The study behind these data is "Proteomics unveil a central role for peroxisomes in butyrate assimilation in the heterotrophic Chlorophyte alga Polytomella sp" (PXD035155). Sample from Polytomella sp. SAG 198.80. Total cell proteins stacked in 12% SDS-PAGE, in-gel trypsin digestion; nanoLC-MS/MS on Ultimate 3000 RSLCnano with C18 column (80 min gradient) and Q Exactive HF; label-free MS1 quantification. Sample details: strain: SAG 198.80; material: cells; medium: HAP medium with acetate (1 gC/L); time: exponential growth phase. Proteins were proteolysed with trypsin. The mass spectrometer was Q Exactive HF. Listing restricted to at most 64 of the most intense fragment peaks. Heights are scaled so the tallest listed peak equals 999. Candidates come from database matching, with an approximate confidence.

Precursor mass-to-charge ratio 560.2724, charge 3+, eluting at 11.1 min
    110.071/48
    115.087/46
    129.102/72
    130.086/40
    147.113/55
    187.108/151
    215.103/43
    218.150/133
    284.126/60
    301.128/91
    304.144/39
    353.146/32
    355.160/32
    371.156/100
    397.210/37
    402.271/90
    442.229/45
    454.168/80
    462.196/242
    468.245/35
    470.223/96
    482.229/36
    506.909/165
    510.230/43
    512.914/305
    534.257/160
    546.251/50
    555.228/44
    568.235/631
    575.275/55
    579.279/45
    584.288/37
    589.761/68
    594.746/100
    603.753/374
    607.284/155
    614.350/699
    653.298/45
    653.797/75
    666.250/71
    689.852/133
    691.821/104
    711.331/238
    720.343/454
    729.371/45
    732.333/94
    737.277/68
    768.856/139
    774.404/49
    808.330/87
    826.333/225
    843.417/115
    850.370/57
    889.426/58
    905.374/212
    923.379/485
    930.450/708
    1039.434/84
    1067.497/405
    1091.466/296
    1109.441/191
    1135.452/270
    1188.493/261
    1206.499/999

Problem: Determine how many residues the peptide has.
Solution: 17 residues in total.

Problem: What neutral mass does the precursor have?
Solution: 1677.795 Da = 3 × (m/z − 1.00728).

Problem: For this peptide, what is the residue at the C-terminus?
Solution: The residue is lysine (K).

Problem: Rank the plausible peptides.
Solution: AAPGSEVHSNDPDAIAK (99%)

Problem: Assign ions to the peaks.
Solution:
y9	930.450
y6	614.350
y14²⁺	720.343
y10	1067.497
y15³⁺	512.914
y14-H2O²⁺	711.331
y10²⁺	534.257
internal-PGSEVH	607.284
y15²⁺	768.856
y2	218.150
y8	843.417
y13²⁺	691.821
internal-PGSE	371.156
internal-PGSEV	470.223
y4	402.271
internal-HSND	454.168
y1-H2O	129.102
y11-NH3²⁺	575.275
y1	147.113
imm(H)	110.071
a2	115.087
y7	729.371
y1-NH3	130.086
internal-PDAI	397.210
internal-PDAIA	468.245